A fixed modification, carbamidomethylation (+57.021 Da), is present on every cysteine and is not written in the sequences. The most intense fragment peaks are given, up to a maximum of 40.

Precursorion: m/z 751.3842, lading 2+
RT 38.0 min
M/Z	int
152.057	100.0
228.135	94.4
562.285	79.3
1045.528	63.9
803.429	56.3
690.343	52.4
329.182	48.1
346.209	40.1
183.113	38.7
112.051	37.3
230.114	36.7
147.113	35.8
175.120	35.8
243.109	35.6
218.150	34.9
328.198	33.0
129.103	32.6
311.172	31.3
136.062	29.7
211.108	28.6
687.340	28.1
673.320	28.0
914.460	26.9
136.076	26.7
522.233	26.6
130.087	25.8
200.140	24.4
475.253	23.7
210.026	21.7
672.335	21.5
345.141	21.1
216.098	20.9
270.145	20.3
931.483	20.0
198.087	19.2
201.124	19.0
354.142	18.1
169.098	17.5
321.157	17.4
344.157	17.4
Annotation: 129.103 y(1)-H2O, 130.087 y(1)-NH3, 147.113 y(1), 198.087 NT-H2O internal, 200.140 a(2), 201.124 y(2)-NH3, 211.108 b(2)-NH3, 216.098 NT internal, 218.150 y(2), 228.135 b(2), 230.114 TQ internal, 243.109 QN internal, 311.172 b(3)-H2O, 328.198 y(3)-H2O, 329.182 b(3), 344.157 NTQ internal, 345.141 QSE internal, 346.209 y(3), 475.253 y(4), 562.285 y(5), 672.335 y(6)-H2O, 673.320 y(6)-NH3, 690.343 y(6), 803.429 y(7), 914.460 y(8)-NH3, 931.483 y(8), 1045.528 y(9)
Peptide: INTQNQLQSEQAK
Chance of being right: 0.99
Mods: none
Precursor mass error: +0.4 ppm
Residues whose order the peaks leave open: I1-N2

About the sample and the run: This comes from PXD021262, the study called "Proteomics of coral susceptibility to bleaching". Conditions of this sample: organism: Montipora capitata; material: coral tissue and skeletal matrix. Protease for the digest: trypsin. Measured on Q Exactive (HCD).